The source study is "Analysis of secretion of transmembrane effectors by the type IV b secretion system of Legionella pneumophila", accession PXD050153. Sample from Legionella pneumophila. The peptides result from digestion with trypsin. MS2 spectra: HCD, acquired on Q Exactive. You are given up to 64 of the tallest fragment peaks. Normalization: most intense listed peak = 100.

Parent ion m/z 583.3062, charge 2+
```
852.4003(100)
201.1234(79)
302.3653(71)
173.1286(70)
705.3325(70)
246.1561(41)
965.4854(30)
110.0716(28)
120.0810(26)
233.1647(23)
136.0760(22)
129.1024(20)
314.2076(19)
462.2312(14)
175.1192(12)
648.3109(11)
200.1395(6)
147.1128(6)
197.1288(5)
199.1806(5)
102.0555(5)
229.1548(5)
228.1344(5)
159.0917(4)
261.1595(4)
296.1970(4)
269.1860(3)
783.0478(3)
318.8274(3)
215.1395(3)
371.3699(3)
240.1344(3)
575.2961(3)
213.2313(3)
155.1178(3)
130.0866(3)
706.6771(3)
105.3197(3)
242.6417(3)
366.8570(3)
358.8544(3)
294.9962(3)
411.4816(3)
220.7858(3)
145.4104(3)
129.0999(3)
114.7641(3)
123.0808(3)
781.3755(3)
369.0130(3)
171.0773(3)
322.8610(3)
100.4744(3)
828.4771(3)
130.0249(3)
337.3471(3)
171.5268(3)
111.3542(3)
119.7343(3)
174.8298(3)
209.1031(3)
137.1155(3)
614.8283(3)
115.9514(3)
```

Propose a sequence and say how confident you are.
SLIFGWTDAR
Certainty: almost certain
Lower-ranked matches: none

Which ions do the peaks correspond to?
ion	m/z
imm. F	120.08
imm. W	159.09
a2	173.13
y1	175.12
b2	201.12
int IF-28	233.16
y2	246.16
int IF	261.16
b3-18	296.20
b3	314.21
y4	462.23
y5	648.31
y6	705.33
y7	852.40
y8	965.49

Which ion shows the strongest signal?
Identity of m/z 852.4003: y7 - the last 7 residues (FGWTDAR), charge 1+.

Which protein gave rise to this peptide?
Acyl-coenzyme A dehydrogenase (yafH, A0A378K5Q8), residues 557 to 566; the same sequence is also encoded elsewhere (other genes: 4).

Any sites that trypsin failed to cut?
It has none.

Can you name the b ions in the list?
b2 and b3.